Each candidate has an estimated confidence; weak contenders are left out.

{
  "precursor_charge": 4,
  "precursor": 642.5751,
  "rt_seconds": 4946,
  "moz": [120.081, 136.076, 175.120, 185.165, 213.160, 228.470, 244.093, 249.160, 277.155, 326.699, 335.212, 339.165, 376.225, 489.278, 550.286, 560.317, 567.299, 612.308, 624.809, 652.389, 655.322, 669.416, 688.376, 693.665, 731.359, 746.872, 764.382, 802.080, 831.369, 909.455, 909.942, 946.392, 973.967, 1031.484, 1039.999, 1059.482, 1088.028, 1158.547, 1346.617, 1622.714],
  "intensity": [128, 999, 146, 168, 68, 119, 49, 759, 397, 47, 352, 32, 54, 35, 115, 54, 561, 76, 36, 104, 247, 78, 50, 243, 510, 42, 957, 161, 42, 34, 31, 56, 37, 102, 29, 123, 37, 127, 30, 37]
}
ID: YLVLDEADRMLDMGFEPQIRR
ID confidence: 99%
Theoretical neutral mass: 2566.2672 Da; Precursor mass error: +1.6 ppm; Matched intensity: 89%; Observed mass: 2566.271 Da; Order not fixed by the main ion series: A7-D8, M10-L11, M13-E16, P17-R20
Fragment matches: 175.12 y1, 669.42 y5, 335.21 y5++, 567.30 y9++, 624.81 y10++, 746.87 y12++, 550.29 y13+++, 612.31 y15+++, 655.32 y16+++, 1040.00 y17++, 693.67 y17+++, 731.36 y18+++, 764.38 y19+++, 802.08 y20+++, 277.16 b2, 376.23 b3, 652.39 y5-NH3, 326.70 y5-NH3++, 973.97 y16-NH3++, 1031.48 y17-NH3++, 1088.03 y18-NH3++, 249.16 a2, 185.17 int(LV-CO), 213.16 int(LV), 120.08 Imm-F, 136.08 Imm-Y

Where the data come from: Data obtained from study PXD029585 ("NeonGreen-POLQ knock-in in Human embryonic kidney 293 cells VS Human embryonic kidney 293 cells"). Origin (species): Homo sapiens. Sample details: strain: HEK-293T; material: nuclear extract; extract: mNeonGreen-Trap immunoprecipitation. The digesting enzyme was trypsin. The spectra come from Orbitrap Exploris 480, and fragmentation was by HCD.